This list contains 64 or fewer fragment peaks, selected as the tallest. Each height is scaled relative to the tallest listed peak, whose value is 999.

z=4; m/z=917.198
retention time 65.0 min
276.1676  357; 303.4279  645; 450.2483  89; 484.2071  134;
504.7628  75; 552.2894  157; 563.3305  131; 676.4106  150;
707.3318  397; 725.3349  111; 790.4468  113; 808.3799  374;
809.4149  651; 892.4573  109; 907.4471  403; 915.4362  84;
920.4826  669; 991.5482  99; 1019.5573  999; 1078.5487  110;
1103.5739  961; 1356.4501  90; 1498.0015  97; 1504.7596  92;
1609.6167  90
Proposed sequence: HAQLLLEDVPEEQLQQQMESSEPVVTSQTDTR (confidence 0.90)
PTMs: none
Elemental formula: C153H249N43O59S
Matched intensity: 67%
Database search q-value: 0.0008
Precursor neutral mass: 3664.763 Da
Annotated peaks:
m/z 1019.56: b9
m/z 1103.57: y10
m/z 920.48: b8
m/z 907.45: y8
m/z 707.33: y6
m/z 808.38: y7
m/z 276.17: y2
m/z 552.29: y10²⁺
m/z 676.41: b6
m/z 484.21: internal PEEQ
m/z 563.33: b5
m/z 450.25: b4

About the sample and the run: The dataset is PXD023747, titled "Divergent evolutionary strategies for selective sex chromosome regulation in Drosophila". Species of origin: Drosophila virilis. Digest: trypsin. Instrument: Q Exactive HF, HCD.